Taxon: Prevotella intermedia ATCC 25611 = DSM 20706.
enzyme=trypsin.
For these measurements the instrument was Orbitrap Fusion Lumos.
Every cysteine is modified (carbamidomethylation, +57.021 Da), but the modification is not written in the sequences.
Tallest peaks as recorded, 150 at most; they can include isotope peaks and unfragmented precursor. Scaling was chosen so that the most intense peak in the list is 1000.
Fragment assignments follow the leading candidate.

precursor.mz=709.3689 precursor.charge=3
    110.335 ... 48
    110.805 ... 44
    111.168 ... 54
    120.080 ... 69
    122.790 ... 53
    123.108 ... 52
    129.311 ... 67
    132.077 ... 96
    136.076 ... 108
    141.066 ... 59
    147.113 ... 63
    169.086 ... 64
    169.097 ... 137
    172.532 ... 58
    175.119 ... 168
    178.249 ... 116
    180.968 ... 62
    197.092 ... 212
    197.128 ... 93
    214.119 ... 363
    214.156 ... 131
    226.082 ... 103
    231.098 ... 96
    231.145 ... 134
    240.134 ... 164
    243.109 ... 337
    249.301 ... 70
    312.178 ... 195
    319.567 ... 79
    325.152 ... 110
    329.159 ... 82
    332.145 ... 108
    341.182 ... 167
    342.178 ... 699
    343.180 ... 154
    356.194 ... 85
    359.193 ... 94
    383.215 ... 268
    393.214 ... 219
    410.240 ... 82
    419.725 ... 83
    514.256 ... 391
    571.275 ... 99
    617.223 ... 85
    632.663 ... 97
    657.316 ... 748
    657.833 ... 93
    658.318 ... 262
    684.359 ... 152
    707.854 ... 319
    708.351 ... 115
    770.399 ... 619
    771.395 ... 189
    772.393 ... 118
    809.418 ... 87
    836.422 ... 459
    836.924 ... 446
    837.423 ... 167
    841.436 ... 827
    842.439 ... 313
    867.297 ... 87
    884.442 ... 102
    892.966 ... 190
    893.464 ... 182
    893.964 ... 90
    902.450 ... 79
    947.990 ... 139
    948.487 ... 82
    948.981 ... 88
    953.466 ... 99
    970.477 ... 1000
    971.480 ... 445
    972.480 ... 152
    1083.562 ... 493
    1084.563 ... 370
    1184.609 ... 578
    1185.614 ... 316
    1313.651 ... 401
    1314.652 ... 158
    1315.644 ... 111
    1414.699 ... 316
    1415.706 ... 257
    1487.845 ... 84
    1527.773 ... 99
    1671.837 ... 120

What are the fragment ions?
175.119 is y1+ +R, 312.178 is y2+ +H, 383.215 is y3+ +A, 514.256 is y4+ +M, 657.316 is y5+ +E(me), 329.159 is y5++, 770.399 is y6+ +I, 841.436 is y7+ +A, 970.477 is y8+ +E, 1083.562 is y9+ +L, 1184.609 is y10+ +T, 1313.651 is y11+ +E, 1414.699 is y12+ +T, 1527.773 is y13+ +L, 1671.837 is y15+ +GS, 836.422 is y15++, 892.966 is y16++ +I, 214.119 is b2+ +VN, 342.178 is b3+ +Q, 947.990 is y17-H2O++, 197.092 is b2-NH3+, 325.152 is b3-NH3+, 231.098 is int(TE), 243.109 is int(NQ), 332.145 is int(TET), 356.194 is int(NQI), 359.193 is int(GSLT), 343.180 is b3+ M+1, 658.318 is y5+ M+1, 771.395 is y6+ M+1, 772.393 is y6+ M+2, 836.924 is y15++ M+1, 837.423 is y15++ M+2, 842.439 is y7+ M+1, 893.464 is y16++ M+1, 893.964 is y16++ M+2, 948.487 is y17-H2O++ M+1, 948.981 is y17-H2O++ M+2, 971.480 is y8+ M+1, 972.480 is y8+ M+2, 1084.563 is y9+ M+1, 1185.614 is y10+ M+1, 1314.652 is y11+ M+1, 1415.706 is y12+ M+1

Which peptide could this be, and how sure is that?
VNQIGSLTETLEAIE(me)MAHR (prob. 90%)